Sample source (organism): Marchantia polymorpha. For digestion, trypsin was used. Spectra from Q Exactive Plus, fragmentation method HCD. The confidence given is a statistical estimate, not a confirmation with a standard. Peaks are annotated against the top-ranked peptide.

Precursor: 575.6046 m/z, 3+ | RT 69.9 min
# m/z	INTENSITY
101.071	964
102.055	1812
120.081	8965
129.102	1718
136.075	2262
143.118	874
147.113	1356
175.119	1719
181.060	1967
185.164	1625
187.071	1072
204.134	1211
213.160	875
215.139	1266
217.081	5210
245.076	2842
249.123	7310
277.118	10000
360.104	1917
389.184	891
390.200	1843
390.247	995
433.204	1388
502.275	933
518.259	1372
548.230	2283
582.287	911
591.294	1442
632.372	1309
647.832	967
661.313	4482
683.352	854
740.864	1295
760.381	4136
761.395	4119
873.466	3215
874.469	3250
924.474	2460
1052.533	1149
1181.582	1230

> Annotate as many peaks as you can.
175.119 is y1+ +R; 390.247 is y3+ +SK; 632.372 is y5+ +EI; 924.474 is y7+ +YE; 1052.533 is y8+ +Q; 1181.582 is y9+ +E; 591.294 is y9++; 647.832 is y10++ +L; 683.352 is y11++ +A; 740.864 is y12++ +D; 245.076 is b2+ +DE; 360.104 is b3+ +D; 518.259 is y8-NH3++; 582.287 is y9-H2O++; 217.081 is a2+; 101.071 is Q immonium; 102.055 is E immonium; 136.075 is Y immonium

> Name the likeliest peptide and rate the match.
DEDALEQYEEISKR [0.99]

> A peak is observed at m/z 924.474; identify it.
The ion at m/z 924.474 is y7+, corresponding to the last 7 residues (YEEISKR), charge 1+.

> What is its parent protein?
THO complex subunit 2 (AXG93_3818s1490, A0A176VH08), residues 286 to 299 (not unique: other genes encoding it, 1).

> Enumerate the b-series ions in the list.
b2 and b3.

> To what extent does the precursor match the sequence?
Calc. m/z 575.6040, error +1.1 ppm.